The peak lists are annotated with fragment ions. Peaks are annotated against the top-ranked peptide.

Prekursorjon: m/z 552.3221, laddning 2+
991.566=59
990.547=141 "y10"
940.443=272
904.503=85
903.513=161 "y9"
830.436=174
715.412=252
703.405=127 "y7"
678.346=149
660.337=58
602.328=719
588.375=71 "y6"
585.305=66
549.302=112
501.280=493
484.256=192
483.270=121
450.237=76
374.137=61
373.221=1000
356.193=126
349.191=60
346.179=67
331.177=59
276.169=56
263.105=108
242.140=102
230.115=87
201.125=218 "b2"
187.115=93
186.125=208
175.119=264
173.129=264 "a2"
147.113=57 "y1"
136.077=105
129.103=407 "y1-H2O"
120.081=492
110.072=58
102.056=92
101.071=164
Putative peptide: LSSLDGLTLGK, strong
Mods: none
Monoisotopic mass: 1102.6234 Da
Precursor mass error: +5.7 ppm
Backbone bonds with an ion: 5 of 10
Species: Acididesulfobacillus acetoxydans
Order not fixed by the main ion series: S3-L4, G6-G10
Probably mixed in: GKYTVEFDLTQPTR/3 at m/z 552.29, with 175.119 -> y1, 186.125 -> b2, 276.169 -> y2, 349.191 -> b3, 373.221 -> y3, 450.237 -> b4, 501.280 -> y4, 549.302 -> b5, 602.328 -> y5, 678.346 -> b6, 715.412 -> y6, 830.436 -> y7, 940.443 -> b8

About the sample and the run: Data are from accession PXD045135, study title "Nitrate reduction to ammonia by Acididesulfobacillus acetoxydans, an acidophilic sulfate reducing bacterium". The sample was taken from Acididesulfobacillus acetoxydans. Digestion protease: trypsin. Instrument: Orbitrap Exploris 480; fragmentation: HCD.